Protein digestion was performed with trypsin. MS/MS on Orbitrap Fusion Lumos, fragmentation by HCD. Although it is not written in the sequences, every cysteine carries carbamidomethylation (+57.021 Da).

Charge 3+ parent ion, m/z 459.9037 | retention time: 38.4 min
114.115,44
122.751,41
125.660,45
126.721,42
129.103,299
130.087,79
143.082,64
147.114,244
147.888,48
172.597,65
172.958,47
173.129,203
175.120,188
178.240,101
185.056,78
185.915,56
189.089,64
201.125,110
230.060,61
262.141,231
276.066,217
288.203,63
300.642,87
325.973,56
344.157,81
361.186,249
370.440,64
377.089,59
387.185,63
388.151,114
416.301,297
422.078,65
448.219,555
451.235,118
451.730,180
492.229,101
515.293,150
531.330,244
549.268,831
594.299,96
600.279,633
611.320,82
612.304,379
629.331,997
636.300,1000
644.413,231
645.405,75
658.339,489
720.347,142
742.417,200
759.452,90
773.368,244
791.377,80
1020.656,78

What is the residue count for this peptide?
It has 13 residues.

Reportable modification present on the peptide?
No, none to report.

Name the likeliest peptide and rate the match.
KLSGENISTSGER
P(correct): 0.99
Alternative assignments: none found

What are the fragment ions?
173.129 int LS-CO, 175.120 y1, 189.089 int ST, 201.125 int LS, 344.157 y3-NH3, 361.186 y3, 388.151 int SGEN, 448.219 y4, 549.268 y5, 611.320 b6-H2O, 612.304 b6-NH3, 629.331 b6, 636.300 y6, 742.417 b7